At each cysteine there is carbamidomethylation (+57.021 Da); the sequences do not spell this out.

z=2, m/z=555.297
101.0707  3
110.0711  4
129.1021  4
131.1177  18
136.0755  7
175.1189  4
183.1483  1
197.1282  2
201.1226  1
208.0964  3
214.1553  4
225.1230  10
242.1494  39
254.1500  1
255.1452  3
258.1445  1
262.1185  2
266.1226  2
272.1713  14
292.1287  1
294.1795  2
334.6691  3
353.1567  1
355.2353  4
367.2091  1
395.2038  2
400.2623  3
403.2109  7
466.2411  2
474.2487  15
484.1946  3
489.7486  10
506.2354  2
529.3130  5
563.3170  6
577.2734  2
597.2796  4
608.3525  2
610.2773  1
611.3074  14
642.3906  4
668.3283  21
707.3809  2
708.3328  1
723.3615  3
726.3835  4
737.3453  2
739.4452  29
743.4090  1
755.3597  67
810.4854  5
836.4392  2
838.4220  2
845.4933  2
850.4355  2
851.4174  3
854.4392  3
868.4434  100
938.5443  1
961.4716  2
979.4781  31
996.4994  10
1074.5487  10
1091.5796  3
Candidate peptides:
1. LQLSGHAMPR | 99%
Molecular formula: C47H80N16O13S; Share of listed intensity explained: 73%; Bonds covered: 9 of 9; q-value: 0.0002; Observed mass: 1108.579 Da
Peak identities: immonium Q = 101.0707 | immonium H = 110.0711 | y1 = 175.1189 | internal LS = 201.1226 | a2 = 214.1553 | b2-NH3 = 225.1230 | b2 = 242.1494 | y2-NH3 = 255.1452 | internal LSG = 258.1445 | internal GHA = 266.1226 | y2 = 272.1713 | y6 2+ = 334.6691 | internal SGHA = 353.1567 | b3 = 355.2353 | internal LSGH = 395.2038 | y3 = 403.2109 | y4 = 474.2487 | y9-H2O 2+ = 489.7486 | y5 = 611.3074 | y6 = 668.3283 | b7 = 707.3809 | y7-H2O = 737.3453 | y7 = 755.3597 | b8 = 838.4220 | y8-H2O = 850.4355 | y8-NH3 = 851.4174 | y8 = 868.4434 | y9-NH3 = 979.4781 | y9 = 996.4994

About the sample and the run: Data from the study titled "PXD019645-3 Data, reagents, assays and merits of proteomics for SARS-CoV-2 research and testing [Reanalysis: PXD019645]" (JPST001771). Recorded for this sample: material: cells. The digestion used trypsin. Data were collected on Orbitrap Fusion Lumos.